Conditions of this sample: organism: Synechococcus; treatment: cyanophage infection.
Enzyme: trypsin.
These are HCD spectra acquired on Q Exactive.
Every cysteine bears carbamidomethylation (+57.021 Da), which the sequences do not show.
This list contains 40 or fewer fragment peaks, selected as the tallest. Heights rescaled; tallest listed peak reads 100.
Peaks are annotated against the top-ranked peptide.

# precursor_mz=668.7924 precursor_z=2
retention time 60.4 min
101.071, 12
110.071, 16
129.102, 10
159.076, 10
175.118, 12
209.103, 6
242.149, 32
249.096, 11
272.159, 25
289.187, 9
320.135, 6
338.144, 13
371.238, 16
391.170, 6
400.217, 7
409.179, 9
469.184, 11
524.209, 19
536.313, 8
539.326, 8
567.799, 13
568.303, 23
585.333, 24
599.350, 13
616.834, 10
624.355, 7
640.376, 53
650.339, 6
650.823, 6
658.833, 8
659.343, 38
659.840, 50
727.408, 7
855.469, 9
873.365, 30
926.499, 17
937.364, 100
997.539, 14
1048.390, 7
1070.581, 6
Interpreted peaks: 175.118 y1 +R; 937.364 y9; 469.184 y9 2+; 159.076 b2 +SA; 272.159 b3 +I; 400.217 b4 +Q; 873.365 y9-CH4SO; 1048.390 y10-NH3; 524.209 y10-H2O 2+; 101.071 Imm-Q
Best hit: SAIQPSDSDM(+15.99)GGR
Reliability: 0.60
Measured neutral mass: 1335.570 Da